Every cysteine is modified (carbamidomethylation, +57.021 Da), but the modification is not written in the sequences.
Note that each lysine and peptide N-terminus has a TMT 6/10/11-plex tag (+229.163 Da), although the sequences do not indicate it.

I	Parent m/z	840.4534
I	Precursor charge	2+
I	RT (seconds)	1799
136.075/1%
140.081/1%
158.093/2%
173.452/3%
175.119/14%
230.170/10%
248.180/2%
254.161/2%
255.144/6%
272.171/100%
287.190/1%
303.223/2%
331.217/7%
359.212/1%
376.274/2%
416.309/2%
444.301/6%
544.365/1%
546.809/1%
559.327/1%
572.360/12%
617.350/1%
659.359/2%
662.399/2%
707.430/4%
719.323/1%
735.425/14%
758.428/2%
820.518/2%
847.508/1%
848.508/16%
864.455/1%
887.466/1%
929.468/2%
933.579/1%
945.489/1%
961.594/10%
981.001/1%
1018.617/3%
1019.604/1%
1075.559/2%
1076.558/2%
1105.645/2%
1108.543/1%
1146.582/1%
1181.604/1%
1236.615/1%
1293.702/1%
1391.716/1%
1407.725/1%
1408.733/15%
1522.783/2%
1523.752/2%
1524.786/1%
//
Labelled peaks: 272.17 is y2 | 848.51 is b5 | 1408.73 is b11 | 735.43 is b4 | 175.12 is y1 | 572.36 is b3 | 961.59 is b6 | 230.17 is whole tag | 331.22 is b1 | 255.14 is y2-NH3 | 444.30 is b2 | 707.43 is a4 | 1018.62 is b7 | 254.16 is y2-H2O | 416.31 is a2 | 1105.65 is b8 | 303.22 is a1 | 158.09 is y1-NH3 | 136.08 is immonium Y | 1391.72 is b11-NH3 | 1293.70 is b10 | 1236.62 is y11 | 1108.54 is y10 | 544.37 is a3 | 945.49 is y9
Proposed peptides:
1. TIQYLIGSGMDPR (0.99)
Formula: C71[13C]4H123N18[15N]O22S
Matched intensity: 84%
Backbone bonds with an ion: 11 of 12
Measured neutral mass: 1678.892 Da
Order taken from the database: G9-M10

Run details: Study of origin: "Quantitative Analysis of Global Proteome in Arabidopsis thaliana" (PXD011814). The origin of the sample is Arabidopsis thaliana. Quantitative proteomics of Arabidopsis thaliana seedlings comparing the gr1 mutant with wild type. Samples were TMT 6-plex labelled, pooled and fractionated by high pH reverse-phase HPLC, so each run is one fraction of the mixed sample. Proteolysis was carried out with trypsin. Instrument: Q Exactive, HCD.